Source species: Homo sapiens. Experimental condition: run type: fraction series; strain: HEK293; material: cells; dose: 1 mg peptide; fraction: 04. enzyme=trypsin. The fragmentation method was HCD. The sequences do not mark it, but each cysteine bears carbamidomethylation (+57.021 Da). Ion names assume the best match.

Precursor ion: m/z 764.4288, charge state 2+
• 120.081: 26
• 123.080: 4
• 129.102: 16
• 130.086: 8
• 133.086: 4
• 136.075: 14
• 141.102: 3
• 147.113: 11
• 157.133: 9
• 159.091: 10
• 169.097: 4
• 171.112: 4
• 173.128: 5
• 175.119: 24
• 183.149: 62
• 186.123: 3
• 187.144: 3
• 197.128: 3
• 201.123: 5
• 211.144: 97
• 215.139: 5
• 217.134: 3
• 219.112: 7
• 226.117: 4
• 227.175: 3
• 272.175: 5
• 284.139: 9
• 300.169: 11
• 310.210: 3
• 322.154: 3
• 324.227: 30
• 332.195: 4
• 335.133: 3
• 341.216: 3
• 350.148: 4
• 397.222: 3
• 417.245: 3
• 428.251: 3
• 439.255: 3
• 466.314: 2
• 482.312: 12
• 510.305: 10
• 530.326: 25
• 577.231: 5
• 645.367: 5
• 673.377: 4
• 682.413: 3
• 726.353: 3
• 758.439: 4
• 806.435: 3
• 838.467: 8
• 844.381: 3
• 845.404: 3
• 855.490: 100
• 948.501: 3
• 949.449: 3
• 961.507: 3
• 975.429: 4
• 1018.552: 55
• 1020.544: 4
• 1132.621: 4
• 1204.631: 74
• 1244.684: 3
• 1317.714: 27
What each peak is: y1+ 175.119 | y3+ 417.245 | y4+ 530.326 | y6+ 758.439 | y7+ 855.490 | y7++ 428.251 | y8+ 1018.552 | y9+ 1204.631 | y10+ 1317.714 | b2+ 211.144 | b3+ 324.227 | b4+ 510.305 | b5+ 673.377 | y7-NH3+ 838.467 | a2+ 183.149 | a4+ 482.312 | LI internal 227.175 | IW-CO internal 272.175 | IW internal 300.169 | WY-CO internal 322.154 | WY internal 350.148 | PLN[Deamidated]L internal 439.255 | immonium Y 136.075 | immonium W 159.091
Peptide call: PLIWYPLN[Deamidated]LLER, 0.99
Molecular formula: C75H114N16O18; Calculated monoisotopic mass: 1526.8497 Da; Error: -4.4 ppm; Source protein: Translation initiation factor eIF2B subunit gamma (EIF2B3, Q9NR50); Residues: 34-45; Precursor neutral mass: 1526.843 Da